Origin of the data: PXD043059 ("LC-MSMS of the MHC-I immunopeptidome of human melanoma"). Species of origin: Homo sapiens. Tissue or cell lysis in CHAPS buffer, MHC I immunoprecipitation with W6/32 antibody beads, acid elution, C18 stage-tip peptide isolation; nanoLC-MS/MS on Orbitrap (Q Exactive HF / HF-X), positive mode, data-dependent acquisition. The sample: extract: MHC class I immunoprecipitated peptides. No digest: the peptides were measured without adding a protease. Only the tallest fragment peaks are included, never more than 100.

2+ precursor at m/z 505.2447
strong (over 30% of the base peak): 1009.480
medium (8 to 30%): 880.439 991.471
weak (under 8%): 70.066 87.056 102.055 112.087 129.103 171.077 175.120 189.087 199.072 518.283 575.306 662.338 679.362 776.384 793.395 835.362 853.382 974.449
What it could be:
1) ESNSGGFRR (prob. 99%)
Elemental formula: C40H64N16O15
Theoretical neutral mass: 1008.4737 Da
Mass error: +1.1 ppm
Matched intensity: 80%
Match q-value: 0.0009
Species: Homo sapiens
Precursor neutral mass: 1008.475 Da
Residues whose order the peaks leave open: S4-R8
Marked peaks: immonium N at 87.056, a1 at 102.055, immonium R-NH3 at 112.087, y1 at 175.120, a2 at 189.087, b2-H2O at 199.072, y4-NH3 at 518.283, y5-NH3 at 575.306, y6-NH3 at 662.338, y6 at 679.362, y7-NH3 at 776.384, y7 at 793.395, b8 at 835.362, y8 at 880.439, prec at 1009.480